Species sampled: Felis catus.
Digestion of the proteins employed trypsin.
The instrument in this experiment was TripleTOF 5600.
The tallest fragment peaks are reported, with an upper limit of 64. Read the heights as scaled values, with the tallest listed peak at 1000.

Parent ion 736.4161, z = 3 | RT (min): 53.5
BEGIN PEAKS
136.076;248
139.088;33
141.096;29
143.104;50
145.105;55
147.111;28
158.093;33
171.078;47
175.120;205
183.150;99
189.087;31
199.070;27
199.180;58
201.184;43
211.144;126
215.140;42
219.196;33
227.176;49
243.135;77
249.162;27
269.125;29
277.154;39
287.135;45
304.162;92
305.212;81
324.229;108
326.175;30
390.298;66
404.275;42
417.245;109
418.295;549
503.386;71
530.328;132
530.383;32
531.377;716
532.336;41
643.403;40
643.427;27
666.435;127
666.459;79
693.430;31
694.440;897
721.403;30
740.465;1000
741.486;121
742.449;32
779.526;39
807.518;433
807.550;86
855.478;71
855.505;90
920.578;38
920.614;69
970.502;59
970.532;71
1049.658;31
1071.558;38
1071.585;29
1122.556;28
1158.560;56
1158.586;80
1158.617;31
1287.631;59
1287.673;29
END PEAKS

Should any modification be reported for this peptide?
Yes. Reportable: an iTRAQ 8-plex tag on the N-terminus.

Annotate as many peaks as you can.
m/z 136.076: imm. Y
m/z 158.093: y1-NH3
m/z 175.120: y1
m/z 183.150: int. PI-CO
m/z 189.087: int. ST
m/z 199.180: int. LL-CO
m/z 211.144: int. PI
m/z 215.140: int. LE-CO
m/z 227.176: int. LL
m/z 243.135: int. LE
m/z 277.154: int. LY
m/z 287.135: y2-NH3
m/z 304.162: y2
m/z 305.212: intact tag
m/z 324.229: int. PII
m/z 390.298: a1
m/z 417.245: y3
m/z 418.295: b1
m/z 503.386: a2
m/z 530.328: y4
m/z 531.377: b2
m/z 643.403: y5
m/z 666.459: a3
m/z 694.440: b3
m/z 740.465: y6
m/z 779.526: a4
m/z 807.518: b4
m/z 855.505: y7
m/z 920.614: b5
m/z 970.532: y8
m/z 1049.658: b6
m/z 1071.558: y9
m/z 1158.586: y10
m/z 1287.631: y11

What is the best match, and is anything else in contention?
[+304.2054]-LLYLLESTDDPIIIER [high]

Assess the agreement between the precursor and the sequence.
Expected m/z 736.4207; deviation -6.3 ppm.

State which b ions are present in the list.
b1, b2, b3, b4, b5 and b6.

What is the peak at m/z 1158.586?
The peak at m/z 1158.586 is assigned to y10, which represents the last 10 residues (STDDPIIIER), charge 1+.